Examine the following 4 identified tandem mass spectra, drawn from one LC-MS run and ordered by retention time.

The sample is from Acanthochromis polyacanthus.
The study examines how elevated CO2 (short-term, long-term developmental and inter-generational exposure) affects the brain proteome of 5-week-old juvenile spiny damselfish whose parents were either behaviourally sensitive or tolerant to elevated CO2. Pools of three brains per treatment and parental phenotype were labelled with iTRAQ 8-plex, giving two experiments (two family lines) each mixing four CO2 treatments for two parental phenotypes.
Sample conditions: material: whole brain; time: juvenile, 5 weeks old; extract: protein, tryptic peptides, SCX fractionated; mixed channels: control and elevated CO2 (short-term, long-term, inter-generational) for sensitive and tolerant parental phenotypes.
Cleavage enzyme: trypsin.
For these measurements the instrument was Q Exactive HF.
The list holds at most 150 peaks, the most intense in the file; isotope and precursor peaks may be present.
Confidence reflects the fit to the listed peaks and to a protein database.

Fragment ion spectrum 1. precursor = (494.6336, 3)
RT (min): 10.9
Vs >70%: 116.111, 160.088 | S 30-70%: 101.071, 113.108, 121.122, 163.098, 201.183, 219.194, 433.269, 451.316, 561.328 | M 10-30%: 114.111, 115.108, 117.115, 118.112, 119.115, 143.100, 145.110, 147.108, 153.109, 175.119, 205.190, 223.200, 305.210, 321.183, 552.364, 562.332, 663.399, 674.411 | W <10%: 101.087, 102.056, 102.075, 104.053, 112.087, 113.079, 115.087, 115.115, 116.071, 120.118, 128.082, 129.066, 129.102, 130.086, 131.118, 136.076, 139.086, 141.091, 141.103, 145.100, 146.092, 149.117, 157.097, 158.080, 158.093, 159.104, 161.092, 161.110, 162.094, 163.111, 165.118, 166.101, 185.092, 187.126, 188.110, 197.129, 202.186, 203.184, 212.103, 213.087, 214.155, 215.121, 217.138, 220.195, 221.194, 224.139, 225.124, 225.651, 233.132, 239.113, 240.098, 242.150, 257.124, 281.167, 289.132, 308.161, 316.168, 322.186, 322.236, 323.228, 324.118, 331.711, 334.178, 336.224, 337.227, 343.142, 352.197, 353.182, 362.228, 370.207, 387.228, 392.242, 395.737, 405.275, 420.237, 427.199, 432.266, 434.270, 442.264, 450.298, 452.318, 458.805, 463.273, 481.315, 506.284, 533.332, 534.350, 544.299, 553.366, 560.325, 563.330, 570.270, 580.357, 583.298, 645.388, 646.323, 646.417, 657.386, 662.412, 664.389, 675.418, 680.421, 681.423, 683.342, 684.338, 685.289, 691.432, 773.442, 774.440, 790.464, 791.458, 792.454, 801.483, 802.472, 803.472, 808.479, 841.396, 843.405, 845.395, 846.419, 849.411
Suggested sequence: (itraq8)-QQLQQTK(itraq8)
ID confidence: very strong, 99%
Explained intensity: 50%
Cleavages seen: 6 of 6
Order not fixed by the main ion series: none
Peak labels: 101.071 is Q immonium, 102.075 is Q immonium 13C, 113.108 is reporter ion, 114.111 is reporter ion, 115.108 is reporter ion, 115.115 is reporter ion, 116.111 is reporter ion, 117.115 is reporter ion, 118.112 is reporter ion, 119.115 is reporter ion, 120.118 is reporter ion, 121.122 is reporter ion, 305.210 is intact tag, 331.711 is y3-H2O++, 370.207 is internal QLQ, 395.737 is y4-H2O++, 405.275 is a1, 433.269 is b1, 434.270 is b1 13C, 451.316 is y1, 452.318 is y1 13C, 533.332 is a2, 534.350 is y2-H2O, 544.299 is b2-NH3, 552.364 is y2, 553.366 is y2 13C, 561.328 is b2, 562.332 is b2 13C, 646.417 is a3, 657.386 is b3-NH3, 662.412 is y3-H2O, 663.399 is y3-NH3, 674.411 is b3, 675.418 is b3 13C, 680.421 is y3, 681.423 is y3 13C, 790.464 is y4-H2O, 791.458 is y4-NH3, 792.454 is y4-NH3 13C, 802.472 is b4, 803.472 is b4 13C, 808.479 is y4

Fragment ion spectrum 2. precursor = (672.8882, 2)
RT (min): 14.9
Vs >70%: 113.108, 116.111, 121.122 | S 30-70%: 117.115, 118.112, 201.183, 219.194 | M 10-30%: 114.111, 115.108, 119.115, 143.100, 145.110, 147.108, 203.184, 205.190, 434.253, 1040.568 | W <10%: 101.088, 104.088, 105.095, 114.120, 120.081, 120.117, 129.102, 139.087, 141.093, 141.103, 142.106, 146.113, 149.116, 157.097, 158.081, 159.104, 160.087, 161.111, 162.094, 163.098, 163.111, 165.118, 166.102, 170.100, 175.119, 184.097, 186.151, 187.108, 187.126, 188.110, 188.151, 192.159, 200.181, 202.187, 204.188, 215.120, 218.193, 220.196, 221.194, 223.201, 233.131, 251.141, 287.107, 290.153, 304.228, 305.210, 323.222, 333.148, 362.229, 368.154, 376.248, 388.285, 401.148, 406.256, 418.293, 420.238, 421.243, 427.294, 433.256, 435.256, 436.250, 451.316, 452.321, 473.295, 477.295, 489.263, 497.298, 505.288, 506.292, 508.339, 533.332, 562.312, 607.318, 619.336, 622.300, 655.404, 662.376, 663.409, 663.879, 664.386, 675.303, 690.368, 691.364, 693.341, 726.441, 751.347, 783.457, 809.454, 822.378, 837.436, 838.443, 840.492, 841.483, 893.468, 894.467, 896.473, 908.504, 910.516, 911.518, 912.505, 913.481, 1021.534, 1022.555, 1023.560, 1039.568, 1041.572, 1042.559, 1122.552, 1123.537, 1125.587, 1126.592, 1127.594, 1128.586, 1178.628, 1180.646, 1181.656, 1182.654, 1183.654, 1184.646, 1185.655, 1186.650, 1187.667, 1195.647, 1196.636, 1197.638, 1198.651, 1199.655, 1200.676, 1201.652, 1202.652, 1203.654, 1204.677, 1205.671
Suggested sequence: (itraq8)-EAGGAFGK(itraq8)
ID confidence: very strong, 99%
Explained intensity: 56%
Cleavages seen: 7 of 7
Order not fixed by the main ion series: none
Peak labels: 113.108 is reporter ion, 114.111 is reporter ion, 114.120 is reporter ion, 115.108 is reporter ion, 116.111 is reporter ion, 117.115 is reporter ion, 118.112 is reporter ion, 119.115 is reporter ion, 120.117 is reporter ion, 121.122 is reporter ion, 305.210 is intact tag, 406.256 is a1, 434.253 is b1, 435.256 is b1 13C, 451.316 is y1, 452.321 is y1 13C, 477.295 is a2, 505.288 is b2, 506.292 is b2 13C, 508.339 is y2, 562.312 is b3, 619.336 is b4, 655.404 is y3, 662.376 is a5, 663.879 is precursor-H2O++, 690.368 is b5, 726.441 is y4, 783.457 is y5, 837.436 is b6, 838.443 is b6 13C, 840.492 is y6, 894.467 is b7, 911.518 is y7

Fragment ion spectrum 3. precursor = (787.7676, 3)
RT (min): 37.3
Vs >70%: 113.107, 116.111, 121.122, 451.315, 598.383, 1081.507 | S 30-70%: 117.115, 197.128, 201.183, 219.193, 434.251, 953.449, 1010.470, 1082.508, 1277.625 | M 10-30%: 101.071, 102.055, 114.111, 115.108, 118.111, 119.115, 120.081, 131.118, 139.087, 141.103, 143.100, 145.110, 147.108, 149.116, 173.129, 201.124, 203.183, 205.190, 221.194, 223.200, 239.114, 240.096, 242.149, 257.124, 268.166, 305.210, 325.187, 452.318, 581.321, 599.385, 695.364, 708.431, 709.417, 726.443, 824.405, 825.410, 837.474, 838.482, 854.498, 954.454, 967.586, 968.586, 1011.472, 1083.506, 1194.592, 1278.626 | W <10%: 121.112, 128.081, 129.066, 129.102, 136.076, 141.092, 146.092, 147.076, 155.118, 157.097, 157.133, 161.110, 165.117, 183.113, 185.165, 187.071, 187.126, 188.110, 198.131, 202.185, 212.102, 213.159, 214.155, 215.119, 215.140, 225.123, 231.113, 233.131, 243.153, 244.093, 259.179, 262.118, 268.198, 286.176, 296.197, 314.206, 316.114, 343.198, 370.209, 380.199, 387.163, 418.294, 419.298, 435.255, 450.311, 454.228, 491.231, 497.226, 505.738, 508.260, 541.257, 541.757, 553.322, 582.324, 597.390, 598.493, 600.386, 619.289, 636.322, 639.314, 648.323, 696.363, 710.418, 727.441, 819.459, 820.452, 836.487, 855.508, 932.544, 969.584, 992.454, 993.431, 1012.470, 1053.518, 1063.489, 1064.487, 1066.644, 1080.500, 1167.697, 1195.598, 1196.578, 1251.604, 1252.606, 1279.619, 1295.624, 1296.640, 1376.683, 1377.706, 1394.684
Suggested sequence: (itraq8)-EFNEEGALTVLQQFK(itraq8)
ID confidence: very strong, 99%
Explained intensity: 74%
Cleavages seen: 14 of 14
Order not fixed by the main ion series: none
Peak labels: 101.071 is Q immonium, 102.055 is E immonium, 113.107 is reporter ion, 114.111 is reporter ion, 115.108 is reporter ion, 116.111 is reporter ion, 117.115 is reporter ion, 118.111 is reporter ion, 119.115 is reporter ion, 121.112 is reporter ion, 121.122 is reporter ion, 129.066 is internal GA, 173.129 is internal TV-CO, 183.113 is internal TV-H2O, 185.165 is internal VL-CO, 187.071 is internal EG, 197.128 is internal LT-H2O, 198.131 is internal LT-H2O 13C, 201.124 is internal TV, 213.159 is internal VL, 214.155 is internal LQ-CO, 215.140 is internal LT, 242.149 is internal LQ, 243.153 is internal LQ 13C, 244.093 is internal NE, 257.124 is internal QQ, 262.118 is internal FN, 268.166 is internal ALT-H2O, 286.176 is internal ALT, 296.197 is internal LTV-H2O, 305.210 is intact tag, 314.206 is internal LTV, 316.114 is internal EEG, 343.198 is internal GALT, 370.209 is internal LQQ, 434.251 is b1, 435.255 is b1 13C, 451.315 is y1, 452.318 is y1 13C, 553.322 is a2, 581.321 is b2, 582.324 is b2 13C, 598.383 is y2, 599.385 is y2 13C, 600.386 is y2 13C2, 695.364 is b3, 696.363 is b3 13C, 708.431 is y3-H2O, 709.417 is y3-NH3, 710.418 is y3-NH3 13C, 726.443 is y3, 727.441 is y3 13C, 824.405 is b4, 825.410 is b4 13C, 836.487 is y4-H2O, 837.474 is y4-NH3, 838.482 is y4-NH3 13C, 854.498 is y4, 855.508 is y4 13C, 953.449 is b5, 954.454 is b5 13C, 967.586 is y5, 968.586 is y5 13C, 969.584 is y5 13C2, 992.454 is b6-H2O, 993.431 is b6-NH3, 1010.470 is b6, 1011.472 is b6 13C, 1012.470 is b6 13C2, 1063.489 is b7-H2O, 1064.487 is b7-H2O 13C, 1066.644 is y6, 1081.507 is b7, 1082.508 is b7 13C, 1083.506 is b7 13C2, 1167.697 is y7, 1194.592 is b8, 1195.598 is b8 13C, 1277.625 is b9-H2O, 1278.626 is b9-H2O 13C, 1279.619 is b9-H2O 13C2, 1295.624 is b9, 1376.683 is b10-H2O

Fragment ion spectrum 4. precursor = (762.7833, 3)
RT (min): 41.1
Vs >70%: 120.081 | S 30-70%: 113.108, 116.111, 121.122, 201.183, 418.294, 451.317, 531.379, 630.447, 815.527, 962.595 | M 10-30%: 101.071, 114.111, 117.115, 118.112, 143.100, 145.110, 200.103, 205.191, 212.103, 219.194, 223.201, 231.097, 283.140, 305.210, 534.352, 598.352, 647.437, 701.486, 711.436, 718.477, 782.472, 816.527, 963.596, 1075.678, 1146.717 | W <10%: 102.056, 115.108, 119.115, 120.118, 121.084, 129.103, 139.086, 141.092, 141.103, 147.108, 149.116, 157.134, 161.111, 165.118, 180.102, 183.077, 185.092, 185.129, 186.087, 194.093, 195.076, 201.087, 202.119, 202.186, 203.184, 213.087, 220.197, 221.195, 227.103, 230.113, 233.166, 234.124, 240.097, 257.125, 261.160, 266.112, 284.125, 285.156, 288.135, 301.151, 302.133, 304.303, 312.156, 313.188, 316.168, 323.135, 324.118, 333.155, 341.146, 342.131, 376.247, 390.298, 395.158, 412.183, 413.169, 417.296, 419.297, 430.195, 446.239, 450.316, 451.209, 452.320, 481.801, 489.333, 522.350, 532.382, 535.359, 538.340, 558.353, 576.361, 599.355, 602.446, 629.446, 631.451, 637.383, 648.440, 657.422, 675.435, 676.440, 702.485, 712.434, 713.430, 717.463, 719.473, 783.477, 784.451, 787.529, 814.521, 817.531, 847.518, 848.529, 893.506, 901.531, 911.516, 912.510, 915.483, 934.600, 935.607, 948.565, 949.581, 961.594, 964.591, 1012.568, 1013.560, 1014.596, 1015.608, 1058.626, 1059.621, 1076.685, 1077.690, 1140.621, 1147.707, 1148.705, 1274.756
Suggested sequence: (itraq8)-ILVANFLAQTEALM(ox)K(itraq8)
ID confidence: very strong, 99%
Explained intensity: 69%
Cleavages seen: 14 of 14
Order not fixed by the main ion series: none
Peak labels: 101.071 is Q immonium, 102.056 is E immonium, 113.108 is reporter ion, 114.111 is reporter ion, 115.108 is reporter ion, 116.111 is reporter ion, 117.115 is reporter ion, 118.112 is reporter ion, 119.115 is reporter ion, 120.118 is reporter ion, 121.122 is reporter ion, 157.134 is internal LA-CO, 183.077 is internal EA-H2O, 185.129 is internal LA, 186.087 is internal AN, 200.103 is internal AQ, 201.087 is internal EA, 202.119 is internal QT-CO, 212.103 is internal QT-H2O, 213.087 is internal TE-H2O, 230.113 is internal QT, 231.097 is internal TE, 233.166 is internal FL-CO, 261.160 is internal FL, 283.140 is internal AQT-H2O, 284.125 is internal TEA-H2O, 285.156 is internal VAN, 301.151 is internal AQT, 302.133 is internal TEA, 305.210 is intact tag, 313.188 is internal LAQ, 333.155 is internal ANF, 390.298 is a1, 418.294 is b1, 419.297 is b1 13C, 430.195 is internal AQTE, 446.239 is internal ANFL, 451.317 is y1, 452.320 is y1 13C, 531.379 is b2, 532.382 is b2 13C, 534.352 is y2-CH4SO, 535.359 is y2-CH4SO 13C, 598.352 is y2, 599.355 is y2 13C, 630.447 is b3, 631.451 is b3 13C, 647.437 is y3-CH4SO, 648.440 is y3-CH4SO 13C, 701.486 is b4, 702.485 is b4 13C, 711.436 is y3, 712.434 is y3 13C, 718.477 is y4-CH4SO, 782.472 is y4, 783.477 is y4 13C, 787.529 is a5, 815.527 is b5, 816.527 is b5 13C, 817.531 is b5 13C2, 847.518 is y5-CH4SO, 893.506 is y5-H2O, 911.516 is y5, 934.600 is a6, 935.607 is a6 13C, 948.565 is y6-CH4SO, 962.595 is b6, 963.596 is b6 13C, 1012.568 is y6, 1075.678 is b7, 1076.685 is b7 13C, 1077.690 is b7 13C2, 1140.621 is y7, 1146.717 is b8